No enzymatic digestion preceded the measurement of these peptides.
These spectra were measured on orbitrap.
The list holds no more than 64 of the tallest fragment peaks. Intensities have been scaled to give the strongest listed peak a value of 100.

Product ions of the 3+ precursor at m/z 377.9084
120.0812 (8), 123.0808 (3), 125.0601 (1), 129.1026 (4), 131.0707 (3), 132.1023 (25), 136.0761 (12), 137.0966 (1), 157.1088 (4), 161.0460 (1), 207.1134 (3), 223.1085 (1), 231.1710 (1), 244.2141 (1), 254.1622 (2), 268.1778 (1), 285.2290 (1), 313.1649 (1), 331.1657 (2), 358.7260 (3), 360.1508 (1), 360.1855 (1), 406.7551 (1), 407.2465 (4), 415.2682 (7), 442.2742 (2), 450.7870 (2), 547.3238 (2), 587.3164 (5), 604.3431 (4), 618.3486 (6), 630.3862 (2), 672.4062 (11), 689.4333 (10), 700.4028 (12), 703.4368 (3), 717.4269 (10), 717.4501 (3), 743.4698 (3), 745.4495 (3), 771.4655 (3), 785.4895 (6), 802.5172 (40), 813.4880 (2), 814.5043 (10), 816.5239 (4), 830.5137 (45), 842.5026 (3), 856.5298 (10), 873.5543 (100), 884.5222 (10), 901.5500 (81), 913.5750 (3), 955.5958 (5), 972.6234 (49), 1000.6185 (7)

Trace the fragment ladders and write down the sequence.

The precursor has m/z 377.9084 and charge 3+, which gives a neutral mass of 1130.703 Da.

b series, reading in from the N-terminus, initial value a proton (1.007):
b2 254.1622: +253.1549 = possibly P + R (order not shown)
b4 547.3238: +293.1616 = possibly H + R (order not shown)
b5 604.3431: +57.0193 = G
b6 717.4269: +113.0838 = L/I
b7 830.5137: +113.0868 = L/I
b8 901.5500: +71.0363 = A
b9 1000.6185: +99.0685 = V
From the final b ion to the full peptide (MH+, water subtracted): 113.08 = L/I

That gives [253.1549 Da][293.1616 Da]GLLAVL; these steps do not settle the rest. Mass does not tell L from I, so L stands for either.

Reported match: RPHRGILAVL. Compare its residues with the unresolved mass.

RP weighs 253.154, for the gap of 253.1549.
HR weighs 293.160, for the gap of 293.1616.
Total: 1130.704 Da calculated, 1130.703 Da from the precursor.

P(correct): 0.99
Peaks accounted for:
132.1023,y1
231.1710,y2
254.1622,b2
406.7551,b7-H2O^2
407.2465,b7-NH3^2
442.2742,b8-H2O^2
547.3238,b4
587.3164,b5-NH3
604.3431,b5
689.4333,a6
700.4028,b6-NH3
717.4269,b6
802.5172,a7
813.4880,b7-NH3
830.5137,b7
873.5543,a8
884.5222,b8-NH3
901.5500,b8
972.6234,a9
1000.6185,b9